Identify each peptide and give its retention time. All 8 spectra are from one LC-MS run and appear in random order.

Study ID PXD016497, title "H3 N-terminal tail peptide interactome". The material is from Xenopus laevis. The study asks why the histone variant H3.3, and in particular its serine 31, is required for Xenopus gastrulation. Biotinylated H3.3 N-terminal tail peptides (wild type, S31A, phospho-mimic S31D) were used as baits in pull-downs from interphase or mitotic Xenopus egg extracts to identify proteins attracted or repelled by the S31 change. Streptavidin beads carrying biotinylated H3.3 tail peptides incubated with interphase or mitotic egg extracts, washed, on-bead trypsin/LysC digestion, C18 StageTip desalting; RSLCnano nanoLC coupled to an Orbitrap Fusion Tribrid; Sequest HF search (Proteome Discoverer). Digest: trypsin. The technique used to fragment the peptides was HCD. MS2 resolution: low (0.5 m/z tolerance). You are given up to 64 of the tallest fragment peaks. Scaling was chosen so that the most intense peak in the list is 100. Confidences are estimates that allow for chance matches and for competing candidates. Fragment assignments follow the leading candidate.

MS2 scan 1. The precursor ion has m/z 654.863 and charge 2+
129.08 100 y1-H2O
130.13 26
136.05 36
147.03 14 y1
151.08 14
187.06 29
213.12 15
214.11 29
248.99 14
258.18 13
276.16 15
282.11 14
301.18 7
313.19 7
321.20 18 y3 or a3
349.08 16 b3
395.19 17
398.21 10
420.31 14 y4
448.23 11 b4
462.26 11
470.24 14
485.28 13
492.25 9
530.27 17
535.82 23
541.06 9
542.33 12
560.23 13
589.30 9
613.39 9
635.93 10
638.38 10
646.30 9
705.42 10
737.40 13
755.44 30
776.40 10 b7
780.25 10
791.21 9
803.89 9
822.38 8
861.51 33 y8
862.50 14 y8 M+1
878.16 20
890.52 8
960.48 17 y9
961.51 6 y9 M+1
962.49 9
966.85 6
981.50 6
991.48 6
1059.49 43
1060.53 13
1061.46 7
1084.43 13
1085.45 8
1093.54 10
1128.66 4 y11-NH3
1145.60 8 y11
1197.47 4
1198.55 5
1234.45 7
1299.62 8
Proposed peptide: YGQVTNLLVSSK
Confidence in the match: 0.99
Alternatives: -
Recorded at 45.5 min

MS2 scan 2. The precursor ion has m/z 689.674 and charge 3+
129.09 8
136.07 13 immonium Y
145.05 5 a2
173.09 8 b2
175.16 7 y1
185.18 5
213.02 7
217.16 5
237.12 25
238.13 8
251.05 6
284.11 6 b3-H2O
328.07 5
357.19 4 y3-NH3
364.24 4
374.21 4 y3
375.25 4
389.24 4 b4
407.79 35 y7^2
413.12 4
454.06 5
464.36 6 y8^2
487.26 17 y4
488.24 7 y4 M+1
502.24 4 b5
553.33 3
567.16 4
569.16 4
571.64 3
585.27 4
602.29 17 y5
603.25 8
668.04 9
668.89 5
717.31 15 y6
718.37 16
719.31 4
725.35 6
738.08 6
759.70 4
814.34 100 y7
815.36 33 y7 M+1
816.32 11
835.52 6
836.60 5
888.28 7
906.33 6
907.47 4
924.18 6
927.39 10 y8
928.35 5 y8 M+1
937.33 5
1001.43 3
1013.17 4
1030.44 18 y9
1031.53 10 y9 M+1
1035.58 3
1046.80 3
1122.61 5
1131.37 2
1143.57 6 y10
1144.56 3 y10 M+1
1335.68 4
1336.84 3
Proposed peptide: ATESLTYSALCLPDDIQAR
Confidence in the match: 0.99
Alternatives: -
Recorded at 82.7 min

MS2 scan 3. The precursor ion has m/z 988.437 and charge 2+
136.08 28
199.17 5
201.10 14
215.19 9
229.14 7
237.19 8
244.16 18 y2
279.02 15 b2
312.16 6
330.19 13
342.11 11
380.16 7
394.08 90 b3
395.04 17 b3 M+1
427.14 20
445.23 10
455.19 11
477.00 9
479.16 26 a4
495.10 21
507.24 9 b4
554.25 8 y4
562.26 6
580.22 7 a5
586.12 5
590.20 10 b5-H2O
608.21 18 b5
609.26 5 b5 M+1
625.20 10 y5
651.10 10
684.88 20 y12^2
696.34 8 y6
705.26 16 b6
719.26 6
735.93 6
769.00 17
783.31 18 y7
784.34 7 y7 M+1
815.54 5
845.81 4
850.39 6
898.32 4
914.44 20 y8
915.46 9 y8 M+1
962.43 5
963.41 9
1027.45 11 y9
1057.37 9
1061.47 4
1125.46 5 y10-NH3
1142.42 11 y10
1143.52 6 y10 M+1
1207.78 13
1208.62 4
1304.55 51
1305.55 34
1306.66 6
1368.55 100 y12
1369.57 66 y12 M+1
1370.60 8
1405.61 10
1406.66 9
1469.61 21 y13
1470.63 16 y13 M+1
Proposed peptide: YDDITPEDIMSAAM[+15.9949]YPK
Confidence in the match: 0.99
Alternatives: -
Recorded at 86.0 min

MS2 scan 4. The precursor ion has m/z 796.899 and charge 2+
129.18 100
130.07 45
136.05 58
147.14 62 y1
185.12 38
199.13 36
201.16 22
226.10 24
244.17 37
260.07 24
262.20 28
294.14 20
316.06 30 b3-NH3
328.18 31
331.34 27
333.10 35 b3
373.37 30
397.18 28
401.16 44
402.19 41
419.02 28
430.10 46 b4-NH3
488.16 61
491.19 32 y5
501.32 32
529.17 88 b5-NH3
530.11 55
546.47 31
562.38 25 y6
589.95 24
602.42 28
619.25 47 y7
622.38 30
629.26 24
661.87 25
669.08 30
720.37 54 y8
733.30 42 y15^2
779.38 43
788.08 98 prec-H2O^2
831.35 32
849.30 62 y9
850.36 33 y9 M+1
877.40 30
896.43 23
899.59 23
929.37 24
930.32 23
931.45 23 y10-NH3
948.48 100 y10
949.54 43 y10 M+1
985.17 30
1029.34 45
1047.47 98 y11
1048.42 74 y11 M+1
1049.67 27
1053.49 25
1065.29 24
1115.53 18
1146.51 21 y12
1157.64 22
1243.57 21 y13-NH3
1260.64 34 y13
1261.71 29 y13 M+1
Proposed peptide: QGFNVVVETGAGEASK
Confidence in the match: 0.99
Alternatives: -
Recorded at 43.5 min

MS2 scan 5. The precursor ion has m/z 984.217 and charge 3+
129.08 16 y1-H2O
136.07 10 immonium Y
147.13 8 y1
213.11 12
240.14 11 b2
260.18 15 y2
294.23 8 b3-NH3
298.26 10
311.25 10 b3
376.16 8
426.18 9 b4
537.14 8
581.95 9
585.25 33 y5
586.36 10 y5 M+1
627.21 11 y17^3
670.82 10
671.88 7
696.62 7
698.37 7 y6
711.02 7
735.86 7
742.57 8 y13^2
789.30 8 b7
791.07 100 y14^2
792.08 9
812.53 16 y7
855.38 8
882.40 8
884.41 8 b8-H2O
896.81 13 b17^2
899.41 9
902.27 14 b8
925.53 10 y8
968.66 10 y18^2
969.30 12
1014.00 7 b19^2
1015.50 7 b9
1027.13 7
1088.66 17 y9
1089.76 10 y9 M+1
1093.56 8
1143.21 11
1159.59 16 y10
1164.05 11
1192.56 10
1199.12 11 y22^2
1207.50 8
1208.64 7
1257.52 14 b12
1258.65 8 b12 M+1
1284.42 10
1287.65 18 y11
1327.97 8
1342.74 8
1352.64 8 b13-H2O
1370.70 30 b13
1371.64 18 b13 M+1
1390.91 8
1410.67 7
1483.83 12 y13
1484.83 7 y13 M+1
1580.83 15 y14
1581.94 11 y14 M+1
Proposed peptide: [-17.0265]-QKADEAYLIGKGLPPVQAYLNIPDIIK
Confidence in the match: 0.99
Alternatives: -
Recorded at 107.2 min

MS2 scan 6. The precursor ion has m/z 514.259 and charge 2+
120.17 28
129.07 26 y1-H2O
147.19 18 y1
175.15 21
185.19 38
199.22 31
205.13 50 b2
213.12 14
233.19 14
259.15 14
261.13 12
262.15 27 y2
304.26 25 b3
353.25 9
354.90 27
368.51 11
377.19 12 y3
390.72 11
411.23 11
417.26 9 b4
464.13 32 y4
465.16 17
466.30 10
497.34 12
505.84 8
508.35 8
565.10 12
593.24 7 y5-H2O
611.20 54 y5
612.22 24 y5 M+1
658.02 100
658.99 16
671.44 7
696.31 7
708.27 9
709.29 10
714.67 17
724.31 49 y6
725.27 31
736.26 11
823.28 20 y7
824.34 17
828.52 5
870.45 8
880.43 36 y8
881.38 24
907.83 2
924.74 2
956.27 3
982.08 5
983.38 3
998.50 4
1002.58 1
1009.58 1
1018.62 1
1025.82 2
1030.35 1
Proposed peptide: FGVLFSDDK
Confidence in the match: 0.99
Alternatives: -
Recorded at 55.2 min

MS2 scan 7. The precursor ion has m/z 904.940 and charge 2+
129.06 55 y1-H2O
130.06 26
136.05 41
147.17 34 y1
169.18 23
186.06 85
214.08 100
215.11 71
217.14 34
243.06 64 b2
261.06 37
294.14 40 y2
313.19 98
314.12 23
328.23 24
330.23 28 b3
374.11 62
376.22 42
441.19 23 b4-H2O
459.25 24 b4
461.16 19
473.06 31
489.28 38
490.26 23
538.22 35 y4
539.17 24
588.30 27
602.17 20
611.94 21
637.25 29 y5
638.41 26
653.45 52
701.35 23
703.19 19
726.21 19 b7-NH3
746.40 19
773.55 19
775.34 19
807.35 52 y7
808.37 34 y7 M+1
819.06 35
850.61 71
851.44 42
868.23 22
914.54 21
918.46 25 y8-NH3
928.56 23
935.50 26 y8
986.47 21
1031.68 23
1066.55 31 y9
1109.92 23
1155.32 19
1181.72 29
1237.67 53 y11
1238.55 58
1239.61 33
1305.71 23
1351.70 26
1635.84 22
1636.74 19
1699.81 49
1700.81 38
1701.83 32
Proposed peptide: LESELGNMQGLVEDFK
Confidence in the match: 0.99
Alternatives: -
Recorded at 83.5 min

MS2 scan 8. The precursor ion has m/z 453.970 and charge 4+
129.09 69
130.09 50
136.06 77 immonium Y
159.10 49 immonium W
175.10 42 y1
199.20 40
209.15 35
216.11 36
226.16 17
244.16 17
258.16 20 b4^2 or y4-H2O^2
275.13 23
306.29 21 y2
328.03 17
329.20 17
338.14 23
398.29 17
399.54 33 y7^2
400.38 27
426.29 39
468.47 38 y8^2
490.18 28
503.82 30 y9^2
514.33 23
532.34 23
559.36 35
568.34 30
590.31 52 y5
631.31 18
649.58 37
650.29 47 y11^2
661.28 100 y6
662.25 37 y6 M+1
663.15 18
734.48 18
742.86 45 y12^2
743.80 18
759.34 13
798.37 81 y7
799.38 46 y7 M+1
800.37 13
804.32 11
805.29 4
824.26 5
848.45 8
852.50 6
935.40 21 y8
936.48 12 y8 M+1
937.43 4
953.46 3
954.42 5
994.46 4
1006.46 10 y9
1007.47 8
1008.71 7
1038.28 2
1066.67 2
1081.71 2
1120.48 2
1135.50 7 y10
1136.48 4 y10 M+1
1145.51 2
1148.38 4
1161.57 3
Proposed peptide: LSQWYEAHHAGLNMR
Confidence in the match: 0.99
Alternatives: -
Recorded at 18.9 min